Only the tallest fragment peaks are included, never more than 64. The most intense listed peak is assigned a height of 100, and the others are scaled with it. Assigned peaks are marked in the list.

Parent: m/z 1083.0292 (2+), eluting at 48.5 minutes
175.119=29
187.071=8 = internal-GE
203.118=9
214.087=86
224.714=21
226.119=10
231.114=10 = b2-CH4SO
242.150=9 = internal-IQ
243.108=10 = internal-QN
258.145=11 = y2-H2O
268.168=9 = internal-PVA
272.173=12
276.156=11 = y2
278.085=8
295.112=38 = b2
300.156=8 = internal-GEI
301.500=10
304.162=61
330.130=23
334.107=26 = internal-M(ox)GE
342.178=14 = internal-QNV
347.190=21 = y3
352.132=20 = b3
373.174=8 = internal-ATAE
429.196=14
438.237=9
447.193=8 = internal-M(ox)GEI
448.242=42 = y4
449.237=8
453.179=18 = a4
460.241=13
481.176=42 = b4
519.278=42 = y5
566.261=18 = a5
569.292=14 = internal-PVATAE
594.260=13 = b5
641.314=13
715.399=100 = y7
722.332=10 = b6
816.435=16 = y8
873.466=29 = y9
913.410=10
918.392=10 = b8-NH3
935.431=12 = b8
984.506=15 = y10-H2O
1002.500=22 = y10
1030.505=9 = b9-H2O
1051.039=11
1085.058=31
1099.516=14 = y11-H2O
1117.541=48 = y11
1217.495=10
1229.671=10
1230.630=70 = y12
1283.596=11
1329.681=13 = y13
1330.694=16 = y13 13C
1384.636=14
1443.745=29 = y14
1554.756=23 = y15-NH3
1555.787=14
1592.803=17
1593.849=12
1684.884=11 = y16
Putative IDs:
1. FM(ox)GEIQNVIDEGTPVATAEK (0.99)
Calculated monoisotopic mass: 2164.0358 Da
Precursor mass error: +3.7 ppm
Explained intensity: 65%
Residues the ladder does not order: F1-M2, P14-V15, E19-K20

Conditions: In terms of species, the sample is from Streptomyces peucetius subsp. caesius. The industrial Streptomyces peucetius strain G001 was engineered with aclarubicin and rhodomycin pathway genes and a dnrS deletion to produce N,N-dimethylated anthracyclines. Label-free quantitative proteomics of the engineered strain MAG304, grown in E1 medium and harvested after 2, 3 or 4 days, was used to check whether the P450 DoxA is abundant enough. Cleavage enzyme: trypsin. Run on Q Exactive HF, fragmented with HCD.